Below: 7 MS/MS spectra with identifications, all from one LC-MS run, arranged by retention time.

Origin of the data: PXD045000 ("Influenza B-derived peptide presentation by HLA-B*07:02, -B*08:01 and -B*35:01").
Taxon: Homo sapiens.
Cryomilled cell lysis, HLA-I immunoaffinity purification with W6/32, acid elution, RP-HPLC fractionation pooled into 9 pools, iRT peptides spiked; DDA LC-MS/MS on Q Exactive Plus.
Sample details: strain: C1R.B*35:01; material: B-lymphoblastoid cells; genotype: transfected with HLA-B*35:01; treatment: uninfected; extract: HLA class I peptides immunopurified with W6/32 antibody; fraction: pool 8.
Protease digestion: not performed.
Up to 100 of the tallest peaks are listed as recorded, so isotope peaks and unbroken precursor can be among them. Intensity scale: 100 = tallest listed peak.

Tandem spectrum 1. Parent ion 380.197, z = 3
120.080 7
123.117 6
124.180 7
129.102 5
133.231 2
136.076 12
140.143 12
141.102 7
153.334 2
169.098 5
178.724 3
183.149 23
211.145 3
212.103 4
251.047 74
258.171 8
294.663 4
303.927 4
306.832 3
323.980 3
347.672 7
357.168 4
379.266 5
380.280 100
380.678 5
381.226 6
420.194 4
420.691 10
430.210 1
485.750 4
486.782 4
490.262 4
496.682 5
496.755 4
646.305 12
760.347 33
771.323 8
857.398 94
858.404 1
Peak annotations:
| m/z | ion |
|---|---|
| 646.305 | y5 |
| 760.347 | y6 +N |
| 857.398 | y7 +P |
| 485.750 | y8++ +L |
| 169.098 | b2 +AP |
| 420.691 | y7-NH3++ |
| 141.102 | a2 |
| 183.149 | PL-CO internal |
| 211.145 | PL internal |
| 212.103 | PN internal |
| 136.076 | Y immonium |
| 858.404 | y7 iso1 |
Top hit: APLPNGNHRY
Confidence in the match: 0.90
Mods: none
Elemental formula: C50H75N17O14
Neutral mass: 1137.569 Da

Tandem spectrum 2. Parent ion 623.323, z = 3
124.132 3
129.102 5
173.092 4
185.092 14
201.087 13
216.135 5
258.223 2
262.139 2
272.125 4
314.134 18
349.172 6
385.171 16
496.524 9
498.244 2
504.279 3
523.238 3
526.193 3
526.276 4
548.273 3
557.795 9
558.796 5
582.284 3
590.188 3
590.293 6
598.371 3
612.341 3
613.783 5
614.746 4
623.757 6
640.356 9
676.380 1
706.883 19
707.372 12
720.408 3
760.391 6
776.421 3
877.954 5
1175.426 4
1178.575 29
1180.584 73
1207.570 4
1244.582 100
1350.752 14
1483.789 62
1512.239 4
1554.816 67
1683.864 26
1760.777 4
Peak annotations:
| m/z | ion |
|---|---|
| 262.139 | y2 +KD |
| 349.172 | y3 +S |
| 504.279 | y9++ |
| 706.883 | y13++ |
| 1483.789 | y14 +A |
| 1554.816 | y15 +A |
| 1683.864 | y16 +E |
| 877.954 | y17++ +A |
| 185.092 | b2 +[Acetyl]-AA |
| 314.134 | b3 +E |
| 385.171 | b4 +A |
| 760.391 | b15++ |
| 173.092 | AE-CO internal |
| 201.087 | AE internal |
| 216.135 | SK internal |
| 272.125 | AEA internal |
Top hit: [Acetyl]-AAEAAGGKYRSTVSKSKD
Confidence in the match: 0.90
Mods: acetylation on the N-terminus
Elemental formula: C78H130N24O29
Neutral mass: 1866.947 Da

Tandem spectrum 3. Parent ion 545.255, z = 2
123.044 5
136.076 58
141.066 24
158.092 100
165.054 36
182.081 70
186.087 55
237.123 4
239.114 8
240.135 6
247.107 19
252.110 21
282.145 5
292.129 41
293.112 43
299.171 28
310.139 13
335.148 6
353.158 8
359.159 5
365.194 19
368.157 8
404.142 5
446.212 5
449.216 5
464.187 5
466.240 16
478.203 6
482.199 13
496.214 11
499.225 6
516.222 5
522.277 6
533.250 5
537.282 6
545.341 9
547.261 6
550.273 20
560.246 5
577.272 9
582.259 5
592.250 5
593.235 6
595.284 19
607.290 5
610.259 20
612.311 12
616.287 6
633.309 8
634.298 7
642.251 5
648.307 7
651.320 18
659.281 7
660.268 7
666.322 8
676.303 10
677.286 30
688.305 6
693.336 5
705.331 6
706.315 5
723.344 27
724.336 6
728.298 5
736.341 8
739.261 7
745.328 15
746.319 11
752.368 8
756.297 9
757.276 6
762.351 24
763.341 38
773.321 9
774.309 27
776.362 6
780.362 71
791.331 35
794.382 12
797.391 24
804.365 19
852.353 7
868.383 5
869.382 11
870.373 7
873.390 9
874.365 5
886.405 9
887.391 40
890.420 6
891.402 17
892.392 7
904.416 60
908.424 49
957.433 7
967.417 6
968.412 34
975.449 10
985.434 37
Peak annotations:
| m/z | ion |
|---|---|
| 182.081 | y1 +Y |
| 310.139 | y2 +Q |
| 677.286 | y5 +HTE |
| 791.331 | y6 +N |
| 904.416 | y7 +L |
| 975.449 | y8 +A |
| 186.087 | b2 +NA |
| 299.171 | b3 +L |
| 550.273 | b5 +NH |
| 651.320 | b6 +T |
| 780.362 | b7 +E |
| 908.424 | b8 +Q |
| 292.129 | y2-H2O |
| 293.112 | y2-NH3 |
| 659.281 | y5-H2O |
| 660.268 | y5-NH3 |
| 773.321 | y6-H2O |
| 774.309 | y6-NH3 |
| 886.405 | y7-H2O |
| 887.391 | y7-NH3 |
| 957.433 | y8-H2O |
| 282.145 | b3-NH3 |
| 533.250 | b5-NH3 |
| 633.309 | b6-H2O |
| 634.298 | b6-NH3 |
| 762.351 | b7-H2O |
| 763.341 | b7-NH3 |
| 891.402 | b8-NH3 |
| 158.092 | a2 |
| 522.277 | a5 |
| 752.368 | a7 |
| 239.114 | HT internal |
| 252.110 | NH internal |
| 335.148 | NHT-H2O internal |
| 353.158 | NHT internal |
| 359.159 | TEQ internal |
| 365.194 | LNH internal |
| 368.157 | HTE internal |
| 466.240 | LNHT internal |
| 482.199 | NHTE internal |
| 496.214 | HTEQ internal |
| 136.076 | Y immonium |
Top hit: NALNHTEQY
Confidence in the match: 0.99
Mods: none
Elemental formula: C46H68N14O17
Neutral mass: 1088.495 Da

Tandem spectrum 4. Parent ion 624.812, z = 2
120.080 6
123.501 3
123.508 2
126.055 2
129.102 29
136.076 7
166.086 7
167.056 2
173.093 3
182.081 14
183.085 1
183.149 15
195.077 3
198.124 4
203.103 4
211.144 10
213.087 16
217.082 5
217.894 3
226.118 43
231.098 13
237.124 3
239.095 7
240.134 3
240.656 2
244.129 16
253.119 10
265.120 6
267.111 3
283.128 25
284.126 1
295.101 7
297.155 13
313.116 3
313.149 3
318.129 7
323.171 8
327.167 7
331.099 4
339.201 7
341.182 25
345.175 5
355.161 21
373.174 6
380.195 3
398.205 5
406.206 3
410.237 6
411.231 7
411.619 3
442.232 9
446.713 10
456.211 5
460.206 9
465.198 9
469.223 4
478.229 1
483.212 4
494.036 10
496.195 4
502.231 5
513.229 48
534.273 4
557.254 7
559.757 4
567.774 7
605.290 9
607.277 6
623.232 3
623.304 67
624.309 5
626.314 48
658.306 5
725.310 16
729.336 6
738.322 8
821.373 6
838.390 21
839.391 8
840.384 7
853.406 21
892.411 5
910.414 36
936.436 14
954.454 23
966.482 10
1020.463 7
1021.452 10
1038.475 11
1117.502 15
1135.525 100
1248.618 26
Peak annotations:
| m/z | ion |
|---|---|
| 182.081 | y1 +Y |
| 283.128 | y2 +T |
| 411.231 | y3 +K |
| 738.322 | y6 +DPD |
| 910.414 | y8 +AT |
| 1038.475 | y9 +Q |
| 1135.525 | y10 +P |
| 211.144 | b2 +IP |
| 339.201 | b3 +Q |
| 410.237 | b4 +A |
| 838.390 | b8 |
| 966.482 | b9 +K |
| 534.273 | b10++ +T |
| 265.120 | y2-H2O |
| 605.290 | y5-H2O |
| 892.411 | y8-H2O |
| 446.713 | y8-H2O++ |
| 1020.463 | y9-H2O |
| 1021.452 | y9-NH3 |
| 1117.502 | y10-H2O |
| 559.757 | y10-NH3++ |
| 821.373 | b8-NH3 |
| 183.149 | a2 |
| 297.155 | PQA internal |
| 327.167 | DKT-H2O internal |
| 341.182 | PDK internal |
| 345.175 | DKT internal |
| 398.205 | PQAT internal |
| 442.232 | PDKT internal |
| 456.211 | DPDK internal |
| 513.229 | PQATD internal |
| 136.076 | Y immonium |
| 183.085 | y1 iso1 |
| 839.391 | b8 iso1 |
Top hit: IPQATDPDKTY
Confidence in the match: 0.99
Mods: none
Elemental formula: C55H85N13O20
Neutral mass: 1247.609 Da

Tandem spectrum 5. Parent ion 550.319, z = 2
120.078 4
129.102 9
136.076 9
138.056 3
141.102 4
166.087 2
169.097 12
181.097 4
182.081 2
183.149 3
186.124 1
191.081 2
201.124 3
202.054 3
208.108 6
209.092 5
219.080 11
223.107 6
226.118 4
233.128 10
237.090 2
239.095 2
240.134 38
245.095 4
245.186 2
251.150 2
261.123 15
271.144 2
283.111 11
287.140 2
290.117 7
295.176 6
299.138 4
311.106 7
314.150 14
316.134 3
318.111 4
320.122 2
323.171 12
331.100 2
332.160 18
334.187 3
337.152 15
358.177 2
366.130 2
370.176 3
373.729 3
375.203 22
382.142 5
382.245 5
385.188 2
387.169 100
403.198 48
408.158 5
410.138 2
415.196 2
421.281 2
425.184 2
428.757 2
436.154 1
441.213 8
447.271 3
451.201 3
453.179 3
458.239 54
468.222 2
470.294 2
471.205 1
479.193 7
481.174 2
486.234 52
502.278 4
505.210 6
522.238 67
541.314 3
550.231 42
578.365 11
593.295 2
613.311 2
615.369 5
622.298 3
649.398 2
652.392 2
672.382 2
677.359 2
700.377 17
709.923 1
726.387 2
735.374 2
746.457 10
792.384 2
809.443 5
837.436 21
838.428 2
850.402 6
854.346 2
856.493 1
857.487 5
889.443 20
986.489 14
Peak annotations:
| m/z | ion |
|---|---|
| 245.186 | y2 +IL |
| 382.245 | y3 +H |
| 578.365 | y5 +PV |
| 649.398 | y6 +A |
| 746.457 | y7 +P |
| 373.729 | y7++ |
| 226.118 | b2 +QP |
| 857.487 | y8-NH3 |
| 208.108 | b2-H2O |
| 209.092 | b2-NH3 |
| 337.152 | b3-NH3 |
| 700.377 | b7-H2O |
| 837.436 | b8-H2O |
| 541.314 | precursor-H2O++ |
Top hit: QPQPAPVHIL
Confidence in the match: 0.90
Mods: none
Elemental formula: C51H82N14O13
Neutral mass: 1098.623 Da

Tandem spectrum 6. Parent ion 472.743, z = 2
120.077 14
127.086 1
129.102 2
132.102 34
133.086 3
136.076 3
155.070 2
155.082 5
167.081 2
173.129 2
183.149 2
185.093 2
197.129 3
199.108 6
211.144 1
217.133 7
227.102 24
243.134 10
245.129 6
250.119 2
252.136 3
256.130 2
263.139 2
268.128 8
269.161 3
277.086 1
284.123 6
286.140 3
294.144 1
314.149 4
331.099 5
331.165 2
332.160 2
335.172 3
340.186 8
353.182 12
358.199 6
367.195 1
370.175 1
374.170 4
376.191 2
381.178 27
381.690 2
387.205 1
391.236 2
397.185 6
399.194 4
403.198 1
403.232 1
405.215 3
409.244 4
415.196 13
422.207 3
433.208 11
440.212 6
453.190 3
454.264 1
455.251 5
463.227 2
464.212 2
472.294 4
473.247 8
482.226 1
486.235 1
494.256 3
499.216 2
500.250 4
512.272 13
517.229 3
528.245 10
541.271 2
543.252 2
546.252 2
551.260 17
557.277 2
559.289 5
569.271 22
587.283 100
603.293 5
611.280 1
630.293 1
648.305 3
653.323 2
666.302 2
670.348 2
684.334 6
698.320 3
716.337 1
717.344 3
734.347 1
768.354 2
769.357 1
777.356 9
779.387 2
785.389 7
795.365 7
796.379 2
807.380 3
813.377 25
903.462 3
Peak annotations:
| m/z | ion |
|---|---|
| 132.102 | y1 +L |
| 358.199 | y3 +PE |
| 512.272 | y5 +PG |
| 245.129 | b2 +FP |
| 332.160 | b3 +S |
| 433.208 | b4 +T |
| 587.283 | b6 +PG |
| 684.334 | b7 +P |
| 813.377 | b8 +E |
| 243.134 | y2-H2O |
| 340.186 | y3-H2O |
| 494.256 | y5-H2O |
| 779.387 | y8-H2O |
| 314.149 | b3-H2O |
| 415.196 | b4-H2O |
| 569.271 | b6-H2O |
| 795.365 | b8-H2O |
| 217.133 | a2 |
| 405.215 | a4 |
| 559.289 | a6 |
| 127.086 | PG-CO internal |
| 155.082 | PG internal |
| 167.081 | PS-H2O internal |
| 185.093 | PS internal |
| 199.108 | TP internal |
| 227.102 | PE internal |
| 252.136 | PGP internal |
| 256.130 | TPG internal |
| 268.128 | PST-H2O internal |
| 284.123 | GPE internal |
| 286.140 | PST internal |
| 353.182 | TPGP internal |
| 381.178 | PGPE internal |
| 440.212 | PSTPG internal |
Top hit: FPSTPGPEL
Confidence in the match: 0.98
Mods: none
Elemental formula: C44H65N9O14
Neutral mass: 943.471 Da

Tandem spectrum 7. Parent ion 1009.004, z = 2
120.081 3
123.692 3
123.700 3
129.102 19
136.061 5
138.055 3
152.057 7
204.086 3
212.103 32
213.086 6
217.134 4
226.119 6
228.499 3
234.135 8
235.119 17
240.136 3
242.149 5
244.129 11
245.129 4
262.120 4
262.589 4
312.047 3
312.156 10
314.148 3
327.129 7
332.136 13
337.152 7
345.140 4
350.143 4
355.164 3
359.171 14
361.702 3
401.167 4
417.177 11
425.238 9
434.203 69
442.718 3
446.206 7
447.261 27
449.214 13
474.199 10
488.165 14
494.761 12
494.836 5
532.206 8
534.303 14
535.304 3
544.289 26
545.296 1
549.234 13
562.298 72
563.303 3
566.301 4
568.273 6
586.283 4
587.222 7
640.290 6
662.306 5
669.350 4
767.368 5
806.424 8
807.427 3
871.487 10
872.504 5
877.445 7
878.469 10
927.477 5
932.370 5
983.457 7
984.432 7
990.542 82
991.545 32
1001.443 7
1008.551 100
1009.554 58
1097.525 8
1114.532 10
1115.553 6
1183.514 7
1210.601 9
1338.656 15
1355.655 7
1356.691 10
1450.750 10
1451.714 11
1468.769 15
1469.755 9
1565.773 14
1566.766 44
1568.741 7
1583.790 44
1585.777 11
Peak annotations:
| m/z | ion |
|---|---|
| 337.152 | y3 +NFG |
| 434.203 | y4 +P |
| 549.234 | y5 +D |
| 662.306 | y6 +I |
| 586.283 | b5 |
| 1001.443 | b9 |
| 1114.532 | b10 +L |
| 1355.655 | b12 +LQ |
| 1468.769 | b13 +I |
| 1583.790 | b14 +D |
| 417.177 | y4-NH3 |
| 532.206 | y5-NH3 |
| 240.136 | b2-NH3 |
| 355.164 | b3-NH3 |
| 568.273 | b5-H2O |
| 640.290 | b6-NH3 |
| 767.368 | b7-H2O |
| 983.457 | b9-H2O |
| 984.432 | b9-NH3 |
| 1097.525 | b10-NH3 |
| 1210.601 | b11-NH3 |
| 1338.656 | b12-NH3 |
| 669.350 | b12-H2O++ |
| 1450.750 | b13-H2O |
| 1451.714 | b13-NH3 |
| 1565.773 | b14-H2O |
| 1566.766 | b14-NH3 |
| 327.129 | DPN internal |
| 345.140 | QTD internal |
| 359.171 | PNF internal |
| 401.167 | DDVA internal |
| 474.199 | DPNF internal |
| 120.081 | F immonium |
Top hit: QKDDVAQTDLLQIDPNFG
Confidence in the match: 0.90
Mods: none
Elemental formula: C87H137N23O32
Neutral mass: 2015.993 Da
Likely interfering peptide: HPDVLPFAL [z=1] - b2 235.119, b3 350.143, y4 447.261, b4 449.214, b5 562.298, y8 871.487